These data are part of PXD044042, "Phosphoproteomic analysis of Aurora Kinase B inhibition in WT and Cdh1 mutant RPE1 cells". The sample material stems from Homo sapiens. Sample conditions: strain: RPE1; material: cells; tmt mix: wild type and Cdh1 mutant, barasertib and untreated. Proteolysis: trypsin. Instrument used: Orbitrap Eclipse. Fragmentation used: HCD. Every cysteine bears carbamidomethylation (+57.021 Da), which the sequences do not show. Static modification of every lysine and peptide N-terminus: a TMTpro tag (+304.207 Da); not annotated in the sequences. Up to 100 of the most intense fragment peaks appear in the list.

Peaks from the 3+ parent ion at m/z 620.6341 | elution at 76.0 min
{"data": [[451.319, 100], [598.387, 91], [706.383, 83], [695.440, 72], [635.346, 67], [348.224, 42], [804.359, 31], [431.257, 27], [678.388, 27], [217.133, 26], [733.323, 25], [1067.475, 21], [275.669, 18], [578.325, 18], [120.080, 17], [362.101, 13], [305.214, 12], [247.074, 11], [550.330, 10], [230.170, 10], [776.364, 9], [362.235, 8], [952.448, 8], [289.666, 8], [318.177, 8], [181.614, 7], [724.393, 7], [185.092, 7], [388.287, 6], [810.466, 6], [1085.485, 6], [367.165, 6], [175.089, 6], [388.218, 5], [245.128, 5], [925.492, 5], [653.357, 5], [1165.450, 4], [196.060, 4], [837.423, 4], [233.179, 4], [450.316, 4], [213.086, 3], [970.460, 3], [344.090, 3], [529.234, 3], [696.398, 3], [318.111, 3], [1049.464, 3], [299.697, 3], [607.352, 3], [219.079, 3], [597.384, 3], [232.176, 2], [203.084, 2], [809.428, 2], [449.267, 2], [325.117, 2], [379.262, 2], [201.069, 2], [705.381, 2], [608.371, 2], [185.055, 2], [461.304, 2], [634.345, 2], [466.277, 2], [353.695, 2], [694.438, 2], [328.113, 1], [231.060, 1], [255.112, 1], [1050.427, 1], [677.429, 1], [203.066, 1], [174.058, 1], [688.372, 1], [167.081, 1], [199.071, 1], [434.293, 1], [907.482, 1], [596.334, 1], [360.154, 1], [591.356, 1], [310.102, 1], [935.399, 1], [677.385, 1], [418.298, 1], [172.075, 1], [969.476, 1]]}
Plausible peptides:
* GS(ph)FGAMDDPFK [99%]
Monoisotopic mass: 1858.8822 Da
Mass error: -0.9 ppm
Intensity explained: 79%
Bonds covered: 9 of 10
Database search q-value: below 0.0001
Protein match: Epidermal growth factor receptor substrate 15-like 1 (EPS15L1, Q9UBC2)
Position in protein: 592-602
Observed mass: 1858.880 Da
Marked peaks: 451.319 y1 | 598.387 y2 | 706.383 b5-H3PO4 | 695.440 y3 | 635.346 b4-H3PO4 | 348.224 y3^2 | 804.359 b5 | 431.257 b2-H3PO4 | 217.133 int PF-CO | 733.323 b4 | 1067.475 b8-H3PO4 | 578.325 b3-H3PO4 | 120.080 imm F | 362.101 int MDD | 305.214 intact tag | 247.074 int MD | 776.364 a5 | 362.235 b1 | 952.448 b7-H3PO4 | 185.092 int DP-CO | 810.466 y4 | 175.089 int AM-CO | 245.128 int PF | 925.492 y5 | 1165.450 b8 | 837.423 b6-H3PO4 | 213.086 int DP | 529.234 b2 | 318.111 int AMD | 299.697 y2^2 | 219.079 int MD-CO | 203.084 int AM | 328.113 int DDP | 231.060 int DD | 1050.427 b7 | 677.429 y3-H2O | 203.066 int DD-CO | 434.293 y1-NH3 | 907.482 y5-H2O | 360.154 int DPF | 935.399 b6